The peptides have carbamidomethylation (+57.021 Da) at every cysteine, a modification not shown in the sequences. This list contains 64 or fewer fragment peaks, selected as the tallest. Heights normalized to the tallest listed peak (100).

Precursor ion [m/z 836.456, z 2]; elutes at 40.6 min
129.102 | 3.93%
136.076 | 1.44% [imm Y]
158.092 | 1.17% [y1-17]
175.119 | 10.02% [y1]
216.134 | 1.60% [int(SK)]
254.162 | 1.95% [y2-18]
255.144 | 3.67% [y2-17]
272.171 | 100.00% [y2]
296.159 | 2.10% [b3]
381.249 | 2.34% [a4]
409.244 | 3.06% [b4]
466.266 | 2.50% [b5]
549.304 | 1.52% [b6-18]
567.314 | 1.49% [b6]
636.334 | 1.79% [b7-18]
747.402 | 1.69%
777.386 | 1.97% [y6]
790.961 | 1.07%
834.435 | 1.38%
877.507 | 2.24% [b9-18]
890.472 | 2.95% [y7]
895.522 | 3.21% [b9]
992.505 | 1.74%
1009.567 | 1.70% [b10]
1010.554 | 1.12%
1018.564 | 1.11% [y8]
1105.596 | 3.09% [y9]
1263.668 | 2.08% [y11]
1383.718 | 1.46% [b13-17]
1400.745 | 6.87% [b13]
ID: [Gln->pyro-Glu]-QIALGTSKLNYLDPR - 99%
Mods: cyclisation to pyroglutamate on the N-terminus | Explained intensity: 94% | Backbone bonds with an ion: 10 of 14 | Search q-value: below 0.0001 | From protein: DNA topoisomerase 1 (TOP1, P11387) | Location: 713-727 | Taxon: Homo sapiens

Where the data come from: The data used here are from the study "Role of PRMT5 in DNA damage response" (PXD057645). The sample was taken from Homo sapiens. Recorded for this sample: treatment: untreated. The digest was prepared with trypsin. Mass spectrometer: Orbitrap Exploris 240. Fragmentation method: HCD.